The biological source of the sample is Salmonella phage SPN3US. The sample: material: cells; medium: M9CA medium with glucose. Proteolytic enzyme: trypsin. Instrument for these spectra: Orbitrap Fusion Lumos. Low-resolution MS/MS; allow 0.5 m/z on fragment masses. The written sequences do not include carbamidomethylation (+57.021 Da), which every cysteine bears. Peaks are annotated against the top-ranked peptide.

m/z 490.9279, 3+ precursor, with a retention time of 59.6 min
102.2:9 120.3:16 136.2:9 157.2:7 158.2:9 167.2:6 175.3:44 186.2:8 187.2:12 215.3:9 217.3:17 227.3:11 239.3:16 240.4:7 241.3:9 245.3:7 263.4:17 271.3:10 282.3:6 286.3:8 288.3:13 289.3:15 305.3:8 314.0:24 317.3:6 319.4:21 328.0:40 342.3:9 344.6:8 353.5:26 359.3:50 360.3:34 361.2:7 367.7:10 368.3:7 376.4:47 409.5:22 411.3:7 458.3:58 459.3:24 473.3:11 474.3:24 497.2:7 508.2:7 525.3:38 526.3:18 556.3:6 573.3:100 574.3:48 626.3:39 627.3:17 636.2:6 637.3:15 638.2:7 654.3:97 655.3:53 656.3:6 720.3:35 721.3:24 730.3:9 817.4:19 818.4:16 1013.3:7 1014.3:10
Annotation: 175.3 y(1) | 288.3 y(2) | 359.3 y(3) | 458.3 y(4) | 573.3 y(5) | 720.3 y(6) | 817.4 y(7) | 409.5 y(7)++ | 282.3 b(2) | 411.3 b(3) | 525.3 b(4) | 263.4 b(4)++ | 654.3 b(5) | 328.0 b(5)++ | 376.4 b(6)++ | 1013.3 b(8) | 157.2 y(1)-H2O | 158.2 y(1)-NH3 | 556.3 y(5)-NH3 | 508.2 b(4)-NH3 | 636.2 b(5)-H2O | 637.3 b(5)-NH3 | 497.2 a(4) | 120.3 imm. F | 459.3 y(4) 13C | 526.3 b(4) 13C | 574.3 y(5) 13C | 638.2 b(5)-NH3 13C | 655.3 b(5) 13C
Peptide: [+26.0157]-VRENEPFDVALR (confidence 85%)
PTMs: an acetaldehyde adduct on the N-terminus
Error: -0.5 ppm
Matched intensity: 64%
Bonds covered: 10 of 11
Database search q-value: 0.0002
Stretches of unproven order: V1-R2